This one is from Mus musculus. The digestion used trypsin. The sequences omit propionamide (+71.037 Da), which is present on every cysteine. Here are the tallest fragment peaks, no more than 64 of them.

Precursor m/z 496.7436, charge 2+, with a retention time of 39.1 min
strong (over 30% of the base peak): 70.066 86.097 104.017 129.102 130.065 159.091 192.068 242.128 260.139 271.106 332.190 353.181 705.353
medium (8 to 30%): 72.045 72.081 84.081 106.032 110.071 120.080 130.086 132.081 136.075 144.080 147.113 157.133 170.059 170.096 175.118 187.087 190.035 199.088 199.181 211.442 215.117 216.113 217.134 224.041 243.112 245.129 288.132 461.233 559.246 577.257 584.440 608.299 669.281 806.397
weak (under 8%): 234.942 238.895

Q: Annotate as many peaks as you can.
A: 147.113 is y1 +K, 332.190 is y3 +GQ, 461.233 is y4 +E, 608.299 is y5 +F, 705.353 is y6 +P, 353.181 is y6²⁺, 806.397 is y7 +T, 288.132 is b2 +WT, 129.102 is y1-H2O, 130.086 is y1-NH3, 260.139 is a2, 559.246 is internal PFEGQ, 70.066 is imm P, 84.081 is imm K-NH3, 120.080 is imm F, 159.091 is imm W

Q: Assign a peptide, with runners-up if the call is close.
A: WTPFEGQK
Match confidence: 0.99

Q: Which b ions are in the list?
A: b2.

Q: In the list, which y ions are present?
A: y1, y3, y4, y5, y6 and y7.

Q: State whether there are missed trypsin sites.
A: It has none.